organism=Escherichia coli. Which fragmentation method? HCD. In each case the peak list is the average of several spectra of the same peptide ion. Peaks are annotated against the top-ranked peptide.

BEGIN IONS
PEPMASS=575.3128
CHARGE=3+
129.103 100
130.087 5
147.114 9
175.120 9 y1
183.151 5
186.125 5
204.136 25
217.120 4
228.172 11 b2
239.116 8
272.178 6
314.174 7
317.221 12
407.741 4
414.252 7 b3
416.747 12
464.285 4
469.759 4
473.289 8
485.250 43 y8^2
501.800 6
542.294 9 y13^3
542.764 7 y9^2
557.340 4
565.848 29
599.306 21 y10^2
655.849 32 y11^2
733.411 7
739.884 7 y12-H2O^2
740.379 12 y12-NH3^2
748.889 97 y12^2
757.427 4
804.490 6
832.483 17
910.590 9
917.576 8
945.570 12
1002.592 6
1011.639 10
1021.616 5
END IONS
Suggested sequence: VKWILDHVEGSRER
ID confidence: high, 90%
Molecular formula: C76H122N24O22; Explained intensity: 43%; Bond coverage: 7 of 13; Order not shown by the fragments: H7-E13